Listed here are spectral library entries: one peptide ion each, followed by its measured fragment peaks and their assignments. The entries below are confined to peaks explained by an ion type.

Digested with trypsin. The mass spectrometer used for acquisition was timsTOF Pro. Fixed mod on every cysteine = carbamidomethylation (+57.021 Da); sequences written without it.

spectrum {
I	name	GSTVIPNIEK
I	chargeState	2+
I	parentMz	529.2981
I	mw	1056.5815
325.186[0.08] IPN internal
345.177[0.04] b4
389.237[0.07] y3
454.228[0.13] PNIE internal
492.279[0.04] y9-17^2
503.279[0.03] y4
583.309[0.04] y5-17
600.334[1.00] y5
713.416[0.48] y6
812.485[0.09] y7
}
Assignment confidence: high

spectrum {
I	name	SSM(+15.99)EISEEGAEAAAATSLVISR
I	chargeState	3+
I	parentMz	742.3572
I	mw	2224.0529
375.234[0.12] y3
414.749[0.06] y8-18^2
451.151[0.27] b4
474.303[0.21] y4
564.232[0.32] b5
651.266[0.09] b6
674.415[0.49] y6
775.466[0.94] y7
846.502[1.00] y8
917.539[0.74] y9
966.369[0.14] b9
988.570[0.17] y10
1037.408[0.26] b10
1059.613[0.07] y11
1166.444[0.50] b11
1237.489[0.18] b12
}
Assignment confidence: high